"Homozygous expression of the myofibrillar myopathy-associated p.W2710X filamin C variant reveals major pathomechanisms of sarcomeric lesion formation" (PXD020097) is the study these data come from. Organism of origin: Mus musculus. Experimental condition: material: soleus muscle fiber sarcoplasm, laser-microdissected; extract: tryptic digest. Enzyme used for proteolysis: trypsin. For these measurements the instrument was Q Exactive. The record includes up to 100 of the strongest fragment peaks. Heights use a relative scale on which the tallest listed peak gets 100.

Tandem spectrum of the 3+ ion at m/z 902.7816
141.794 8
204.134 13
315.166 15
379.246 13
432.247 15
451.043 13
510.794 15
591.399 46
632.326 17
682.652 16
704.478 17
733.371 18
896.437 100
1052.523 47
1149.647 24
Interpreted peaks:
  204.13 y2
  315.17 y3-H2O
  379.25 b3
  432.25 y4
  510.79 b9²⁺
  591.40 b5
  632.33 y6
  704.48 b6
  733.37 y7
  896.44 y8
  1052.52 y10
Plausible peptides: {"KHILVINDSQFDDEGVYTAEVEGK": "90%"}
Formula: C119H184N30O42
Monoisotopic mass: 2705.3184 Da
Precursor error: +1.7 ppm
Backbone bonds with an ion: 10 of 23
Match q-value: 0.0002
Source protein: Titin (Ttn, A2ASS6)
Residues: 13327-13350
Taxon: Mus musculus
Residues whose order the peaks leave open: K1-I3, L4-V5, N7-S9, Q10-E14, G15-V16, A19-E20, V21-E22, G23-K24